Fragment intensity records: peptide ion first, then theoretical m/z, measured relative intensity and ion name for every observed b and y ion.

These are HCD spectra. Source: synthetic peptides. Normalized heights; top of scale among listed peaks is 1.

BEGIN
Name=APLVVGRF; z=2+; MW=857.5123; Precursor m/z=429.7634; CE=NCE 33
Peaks
166.086 <0.04> = y1, 169.097 <0.34> = b2,
282.181 <0.13> = b3, 379.209 <0.16> = y3,
381.250 <0.03> = b4, 394.245 <0.19> = y7²⁺,
478.277 <0.68> = y4, 577.346 <1.00> = y5,
690.430 <0.85> = y6, 787.482 <0.09> = y7
END

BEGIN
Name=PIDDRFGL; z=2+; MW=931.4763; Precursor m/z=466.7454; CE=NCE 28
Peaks
132.102 <0.04> = y1, 189.123 <0.01> = y2,
211.144 <0.13> = b2, 326.171 <0.03> = b3,
401.198 <0.02> = b7²⁺, 492.293 <0.05> = y4,
607.320 <0.17> = y5, 722.347 <1.00> = y6,
835.431 <0.47> = y7
END

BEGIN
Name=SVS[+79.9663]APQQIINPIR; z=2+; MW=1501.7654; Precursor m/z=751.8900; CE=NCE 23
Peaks
175.119 <0.11> = y1, 187.108 <0.08> = b2,
354.106 <0.09> = b3, 385.256 <0.42> = y3,
425.143 <0.08> = b4, 499.299 <0.51> = y4,
539.822 <0.57> = y9²⁺, 575.341 <0.08> = y10²⁺,
612.383 <0.31> = y5, 658.840 <0.14> = y11²⁺,
725.467 <0.17> = y6, 778.313 <0.03> = b7,
853.525 <0.10> = y7, 891.397 <0.06> = b8,
981.584 <0.05> = y8, 1004.481 <0.06> = b9,
1078.637 <1.00> = y9, 1118.524 <0.13> = b10,
1149.674 <0.07> = y10, 1316.672 <0.04> = y11
END

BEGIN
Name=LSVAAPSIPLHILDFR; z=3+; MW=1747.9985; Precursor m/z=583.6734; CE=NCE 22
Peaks
175.119 <0.01> = y1, 201.123 <0.11> = b2,
300.192 <0.05> = b3, 322.187 <0.12> = y2,
371.229 <0.06> = b4, 442.266 <0.09> = b5,
505.793 <0.07> = y8²⁺, 562.335 <0.02> = y9²⁺,
654.377 <1.00> = y11²⁺, 689.896 <0.40> = y12²⁺,
725.414 <0.57> = y13²⁺, 774.948 <0.33> = y14²⁺,
818.464 <0.21> = y15²⁺, 1010.578 <0.07> = y8
END

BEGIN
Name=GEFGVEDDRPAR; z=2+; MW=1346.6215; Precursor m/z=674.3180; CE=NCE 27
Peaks
175.119 <0.19> = y1, 187.071 <0.05> = b2,
343.209 <0.33> = y3, 365.186 <0.16> = y6²⁺,
391.161 <0.12> = b4, 490.230 <0.11> = b5,
499.310 <0.60> = y4, 507.752 <0.09> = y9²⁺,
581.286 <1.00> = y10²⁺, 614.337 <0.33> = y5,
734.299 <0.15> = b7, 849.326 <0.17> = b8,
1005.427 <0.19> = b9, 1014.496 <0.05> = y9,
1173.517 <0.11> = b11
END

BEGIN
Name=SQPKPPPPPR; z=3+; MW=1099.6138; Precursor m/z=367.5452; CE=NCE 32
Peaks
175.119 <0.32> = y1, 216.098 <0.48> = b2,
233.642 <0.24> = y4²⁺, 269.653 <0.08> = b5²⁺,
272.172 <0.17> = y2, 282.169 <0.71> = y5²⁺,
313.151 <0.02> = b3, 318.179 <0.05> = b6²⁺,
330.695 <0.93> = y6²⁺, 369.224 <0.62> = y3,
394.742 <0.02> = y7²⁺, 441.246 <0.01> = b4,
466.277 <1.00> = y4, 538.298 <0.15> = b5,
563.330 <0.52> = y5, 660.383 <0.69> = y6
END

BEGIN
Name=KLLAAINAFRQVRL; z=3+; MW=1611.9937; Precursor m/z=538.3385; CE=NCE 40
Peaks
132.102 <0.08> = y1, 242.186 <0.05> = b2,
288.203 <0.02> = y2, 355.270 <0.02> = b3,
387.271 <0.02> = y3, 445.272 <0.02> = y7²⁺,
502.293 <0.05> = y8²⁺, 515.330 <0.03> = y4,
558.835 <0.03> = y9²⁺, 594.354 <0.09> = y10²⁺,
629.873 <0.89> = y11²⁺, 686.415 <1.00> = y12²⁺,
742.957 <0.34> = y13²⁺, 1003.580 <0.01> = y8
END

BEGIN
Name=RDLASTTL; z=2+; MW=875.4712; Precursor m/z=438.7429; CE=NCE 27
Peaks
132.102 <0.65> = y1, 228.632 <0.04> = b4²⁺,
233.150 <0.54> = y2, 334.197 <0.02> = y3,
385.219 <0.10> = b3, 421.229 <0.39> = y4,
456.257 <0.27> = b4, 543.289 <0.34> = b5,
644.336 <0.80> = b6, 745.384 <1.00> = b7
END

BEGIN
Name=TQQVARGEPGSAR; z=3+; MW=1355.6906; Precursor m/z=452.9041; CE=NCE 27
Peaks
175.119 <0.01> = y1, 230.114 <0.14> = b2,
244.135 <0.07> = y5²⁺, 358.172 <0.02> = b3,
390.210 <0.02> = y4, 415.217 <0.02> = y8²⁺,
435.725 <0.01> = b8²⁺, 450.736 <0.11> = y9²⁺,
487.262 <0.13> = y5, 500.270 <0.21> = y10²⁺,
556.278 <0.04> = b11²⁺, 564.299 <1.00> = y11²⁺,
628.329 <0.07> = y12²⁺, 673.326 <0.02> = y7,
870.443 <0.02> = b8
END

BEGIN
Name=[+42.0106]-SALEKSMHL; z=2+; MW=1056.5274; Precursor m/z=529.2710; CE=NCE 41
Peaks
132.102 <0.03> = y1, 201.087 <0.15> = b2,
269.161 <1.00> = y2, 314.171 <0.32> = b3,
372.689 <0.04> = y6²⁺, 400.201 <0.13> = y3,
429.231 <0.07> = y7²⁺, 443.214 <0.08> = b4,
464.750 <0.03> = y8²⁺, 487.233 <0.21> = y4,
615.328 <0.30> = y5, 658.341 <0.16> = b6,
744.371 <0.29> = y6, 857.455 <0.09> = y7,
928.492 <0.03> = y8
END

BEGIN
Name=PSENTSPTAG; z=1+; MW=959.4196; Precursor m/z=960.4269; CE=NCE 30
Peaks
185.092 <0.21> = b2, 314.135 <0.26> = b3,
345.177 <1.00> = y4, 428.178 <0.69> = b4,
432.209 <0.19> = y5, 529.225 <0.31> = b5,
616.257 <0.59> = b6, 713.310 <0.08> = b7,
814.358 <0.09> = b8, 885.395 <0.10> = b9
END

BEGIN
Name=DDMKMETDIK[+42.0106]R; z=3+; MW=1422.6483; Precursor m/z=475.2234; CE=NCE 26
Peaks
175.119 <0.40> = y1, 229.658 <0.18> = y3²⁺,
231.061 <0.49> = b2, 287.171 <0.09> = y4²⁺,
337.695 <0.21> = y5²⁺, 345.224 <0.94> = y2,
458.309 <0.99> = y3, 531.784 <0.45> = y8²⁺,
573.336 <1.00> = y4, 597.305 <0.92> = y9²⁺,
621.237 <0.09> = b5, 654.818 <0.22> = y10²⁺,
674.383 <0.62> = y5, 750.280 <0.33> = b6,
803.426 <0.25> = y6, 934.466 <0.43> = y7,
966.354 <0.21> = b8
END